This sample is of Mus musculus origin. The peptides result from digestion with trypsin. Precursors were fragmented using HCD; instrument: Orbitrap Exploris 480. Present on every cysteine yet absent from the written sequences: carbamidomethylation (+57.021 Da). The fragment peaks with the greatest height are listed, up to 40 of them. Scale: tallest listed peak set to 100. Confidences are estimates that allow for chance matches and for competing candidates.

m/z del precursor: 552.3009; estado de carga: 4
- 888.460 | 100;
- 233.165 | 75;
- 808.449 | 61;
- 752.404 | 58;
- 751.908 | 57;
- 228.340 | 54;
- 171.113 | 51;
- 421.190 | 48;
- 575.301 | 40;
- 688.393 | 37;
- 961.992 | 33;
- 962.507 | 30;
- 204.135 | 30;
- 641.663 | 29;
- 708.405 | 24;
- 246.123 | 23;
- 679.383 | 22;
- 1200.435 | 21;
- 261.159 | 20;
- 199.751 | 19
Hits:
* AVLFCLSEDKKNIILEEGK: confident
Error: +1.4 ppm; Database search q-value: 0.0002; Precursor neutral mass: 2205.174 Da; Order not shown by the fragments: A1-V2, E8-I13, L15-E17, G18-K19
Ion assignments: 888.460 (y15 2+), 233.165 (internal LF-CO), 808.449 (y14 2+), 752.404 (y13 2+ isotope), 751.908 (y13 2+), 171.113 (b2), 421.190 (internal LFC), 575.301 (y5), 688.393 (y6), 961.992 (y16 2+), 204.135 (y2), 641.663 (y16 3+), 708.405 (y12 2+), 261.159 (internal LF)